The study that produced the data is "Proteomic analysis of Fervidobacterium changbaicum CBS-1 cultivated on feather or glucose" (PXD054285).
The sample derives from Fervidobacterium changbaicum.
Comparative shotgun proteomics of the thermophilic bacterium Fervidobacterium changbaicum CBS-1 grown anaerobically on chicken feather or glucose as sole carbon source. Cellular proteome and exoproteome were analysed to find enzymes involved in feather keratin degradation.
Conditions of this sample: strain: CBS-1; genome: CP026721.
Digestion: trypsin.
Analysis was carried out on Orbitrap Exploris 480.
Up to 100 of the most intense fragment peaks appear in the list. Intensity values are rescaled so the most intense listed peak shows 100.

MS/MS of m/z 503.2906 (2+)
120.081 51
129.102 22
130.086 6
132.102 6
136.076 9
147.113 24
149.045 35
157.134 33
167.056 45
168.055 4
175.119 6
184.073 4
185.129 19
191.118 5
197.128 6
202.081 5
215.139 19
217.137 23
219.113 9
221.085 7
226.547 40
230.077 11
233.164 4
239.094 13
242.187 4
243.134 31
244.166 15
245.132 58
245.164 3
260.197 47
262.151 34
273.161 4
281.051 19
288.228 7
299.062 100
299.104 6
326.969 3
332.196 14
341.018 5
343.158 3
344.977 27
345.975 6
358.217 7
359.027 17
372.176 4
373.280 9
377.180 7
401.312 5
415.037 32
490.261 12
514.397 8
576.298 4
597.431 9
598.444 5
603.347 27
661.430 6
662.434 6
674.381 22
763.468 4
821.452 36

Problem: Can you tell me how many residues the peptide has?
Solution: 9 amino acid residues.

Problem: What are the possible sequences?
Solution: ALFALIDSR
Est. probability: 0.99

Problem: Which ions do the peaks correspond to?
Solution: Imm-F = 120.081; a2 = 157.134; y1 = 175.119; b2 = 185.129; y2 = 262.151; b3 = 332.196; y3 = 377.180; y4 = 490.261; y5 = 603.347; y6 = 674.381; y7 = 821.452

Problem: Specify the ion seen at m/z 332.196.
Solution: The ion b3 accounts for m/z 332.196: the first 3 residues (ALF), charge 1+.